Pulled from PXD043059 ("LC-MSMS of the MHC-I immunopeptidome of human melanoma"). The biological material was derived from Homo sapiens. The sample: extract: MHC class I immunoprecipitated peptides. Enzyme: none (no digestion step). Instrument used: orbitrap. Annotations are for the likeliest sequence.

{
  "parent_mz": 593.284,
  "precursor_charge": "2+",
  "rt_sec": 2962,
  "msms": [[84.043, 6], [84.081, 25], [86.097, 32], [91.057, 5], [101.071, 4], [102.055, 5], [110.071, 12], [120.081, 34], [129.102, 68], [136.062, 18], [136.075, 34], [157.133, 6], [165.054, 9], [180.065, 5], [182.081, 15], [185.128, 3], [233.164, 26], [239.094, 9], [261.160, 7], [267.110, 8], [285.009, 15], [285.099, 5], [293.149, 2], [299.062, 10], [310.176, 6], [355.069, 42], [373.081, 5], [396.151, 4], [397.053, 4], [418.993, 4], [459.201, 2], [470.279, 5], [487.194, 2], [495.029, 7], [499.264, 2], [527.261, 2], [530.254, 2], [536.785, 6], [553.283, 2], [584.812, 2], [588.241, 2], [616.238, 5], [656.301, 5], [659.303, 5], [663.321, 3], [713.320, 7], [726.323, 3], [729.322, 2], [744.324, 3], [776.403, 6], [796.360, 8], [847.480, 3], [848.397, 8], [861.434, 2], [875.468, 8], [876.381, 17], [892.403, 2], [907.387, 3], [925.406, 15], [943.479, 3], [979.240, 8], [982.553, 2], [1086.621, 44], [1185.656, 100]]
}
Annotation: 182.081 (y1 +Y) | 310.176 (y2 +K) | 659.303 (y5 +EGY) | 796.360 (y6 +H) | 925.406 (y7 +E) | 261.160 (b2 +FL) | 527.261 (b4 +EH) | 656.301 (b5 +E) | 713.320 (b6 +G) | 876.381 (b7 +Y) | 293.149 (y2-17) | 907.387 (y7-18) | 233.164 (a2) | 499.264 (a4) | 848.397 (a7) | 396.151 (int(EHE)) | 487.194 (int(HEGY)) | 84.043 (imm E-18) | 84.081 (imm K-17) | 86.097 (imm L/I) | 102.055 (imm E) | 110.071 (imm H) | 120.081 (imm F) | 136.075 (imm Y)
Interpretation: FLEHEGYKY (99%)
Mods: none | Elemental formula: C57H76N12O16 | Calculated mass: 1184.5502 Da | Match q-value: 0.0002 | Taxon: Homo sapiens | Order taken from the database: F1-L2